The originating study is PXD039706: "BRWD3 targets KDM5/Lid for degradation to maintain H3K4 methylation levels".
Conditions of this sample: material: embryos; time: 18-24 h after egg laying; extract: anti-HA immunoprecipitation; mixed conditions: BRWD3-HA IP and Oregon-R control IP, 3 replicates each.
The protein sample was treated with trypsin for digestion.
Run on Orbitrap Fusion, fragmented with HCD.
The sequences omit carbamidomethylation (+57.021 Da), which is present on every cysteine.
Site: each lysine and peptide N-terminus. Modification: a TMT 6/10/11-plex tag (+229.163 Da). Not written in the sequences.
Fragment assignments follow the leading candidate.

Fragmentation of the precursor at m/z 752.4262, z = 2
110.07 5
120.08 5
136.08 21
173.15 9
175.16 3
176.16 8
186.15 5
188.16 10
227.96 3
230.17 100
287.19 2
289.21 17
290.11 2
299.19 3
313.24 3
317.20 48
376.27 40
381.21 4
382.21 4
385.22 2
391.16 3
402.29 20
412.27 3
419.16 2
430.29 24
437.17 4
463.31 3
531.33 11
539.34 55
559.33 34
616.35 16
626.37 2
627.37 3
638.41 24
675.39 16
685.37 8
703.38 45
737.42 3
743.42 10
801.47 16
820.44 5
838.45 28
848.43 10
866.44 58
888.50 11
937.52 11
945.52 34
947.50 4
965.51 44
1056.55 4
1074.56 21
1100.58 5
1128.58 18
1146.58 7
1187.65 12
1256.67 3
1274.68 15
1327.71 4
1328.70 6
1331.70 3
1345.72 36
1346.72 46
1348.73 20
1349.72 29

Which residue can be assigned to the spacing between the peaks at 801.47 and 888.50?
Spacing 87.03 -> serine (S), residue mass 87.03.

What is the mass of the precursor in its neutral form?
M = (m/z − 1.00728) × 2 = 1502.838 Da.

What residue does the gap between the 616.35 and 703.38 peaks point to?
The peaks are 87.03 apart, matching serine (S) with residue mass 87.03.

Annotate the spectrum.
| m/z | ion |
|---|---|
| 376.27 | y1 |
| 539.34 | y2 |
| 638.41 | y3 |
| 801.47 | y4 |
| 888.50 | y5 |
| 945.52 | y6 |
| 1074.56 | y7 |
| 1187.65 | y8 |
| 317.20 | b1 |
| 430.29 | b2 |
| 559.33 | b3 |
| 616.35 | b4 |
| 703.38 | b5 |
| 866.44 | b6 |
| 965.51 | b7 |
| 1128.58 | b8 |
| 1056.55 | y7-H2O |
| 412.27 | b2-H2O |
| 685.37 | b5-H2O |
| 848.43 | b6-H2O |
| 947.50 | b7-H2O |
| 289.21 | a1 |
| 402.29 | a2 |
| 531.33 | a3 |
| 675.39 | a5 |
| 838.45 | a6 |
| 937.52 | a7 |
| 1100.58 | a8 |
| 743.42 | precursor-H2O^2 |
| 437.17 | int EGSY |
| 136.08 | imm(Y) |
| 230.17 | whole tag |

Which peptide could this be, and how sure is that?
SIEGSYVYK (confident, 99%)

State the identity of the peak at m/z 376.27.
Peak at m/z 376.27, assigned y1: the last residue (K), charge 1+.

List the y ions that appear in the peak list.
y1, y2, y3, y4, y5, y6, y7 and y8.

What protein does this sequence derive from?
Rab GDP dissociation inhibitor (Gdi, Q24349), residues 104 to 112.

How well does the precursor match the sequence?
The computed m/z is 752.4266; the error is therefore -0.5 ppm.